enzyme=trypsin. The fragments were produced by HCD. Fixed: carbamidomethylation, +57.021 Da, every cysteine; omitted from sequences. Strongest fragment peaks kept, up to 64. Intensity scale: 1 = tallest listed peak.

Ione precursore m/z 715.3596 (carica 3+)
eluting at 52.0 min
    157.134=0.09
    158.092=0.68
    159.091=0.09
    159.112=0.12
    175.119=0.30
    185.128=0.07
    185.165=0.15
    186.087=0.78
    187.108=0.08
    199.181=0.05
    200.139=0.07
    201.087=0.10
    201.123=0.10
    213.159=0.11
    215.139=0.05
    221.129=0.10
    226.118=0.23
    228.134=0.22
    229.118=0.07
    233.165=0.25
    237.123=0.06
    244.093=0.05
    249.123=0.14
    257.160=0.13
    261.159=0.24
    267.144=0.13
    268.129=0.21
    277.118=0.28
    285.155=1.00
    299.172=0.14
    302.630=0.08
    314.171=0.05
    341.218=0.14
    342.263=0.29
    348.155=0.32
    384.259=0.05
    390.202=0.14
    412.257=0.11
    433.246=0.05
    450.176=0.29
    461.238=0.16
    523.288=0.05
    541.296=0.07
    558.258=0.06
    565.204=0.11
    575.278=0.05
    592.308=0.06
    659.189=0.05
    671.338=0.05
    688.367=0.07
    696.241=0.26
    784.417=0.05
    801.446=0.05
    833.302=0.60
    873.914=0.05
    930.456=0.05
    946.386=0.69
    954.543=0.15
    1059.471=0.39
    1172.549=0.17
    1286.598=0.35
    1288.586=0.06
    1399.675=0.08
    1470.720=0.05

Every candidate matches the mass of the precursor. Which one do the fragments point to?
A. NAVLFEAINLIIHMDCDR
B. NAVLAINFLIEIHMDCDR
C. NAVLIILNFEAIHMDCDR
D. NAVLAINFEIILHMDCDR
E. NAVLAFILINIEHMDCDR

Choose A, NAVLFEAINLIIHMDCDR. b and y ions with a match: 15 for A, 10 for B, 10 for C, 12 for D and 9 for E.

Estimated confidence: firm
Identified fragments:
  157.13 internal-AI-CO
  158.09 a2
  175.12 y1
  185.13 internal-AI
  185.17 internal-VL-CO
  186.09 b2
  200.14 internal-IN-CO
  201.09 internal-EA
  213.16 internal-VL
  228.13 internal-IN
  233.17 internal-LF-CO
  249.12 internal-FE-CO
  257.16 a3
  261.16 internal-LF
  267.14 b3-H2O
  268.13 b3-NH3
  277.12 internal-FE
  285.16 b3
  299.17 internal-AIN
  314.17 internal-EAI
  341.22 internal-INL
  348.16 internal-FEA
  390.20 internal-LFE
  412.26 internal-AINL
  450.18 y3
  461.24 internal-LFEA
  565.20 y4
  696.24 y5
  833.30 y6
  873.91 y14++
  930.46 y15++
  946.39 y7
  1059.47 y8
  1172.55 y9
  1286.60 y10
  1399.68 y11
  1470.72 y12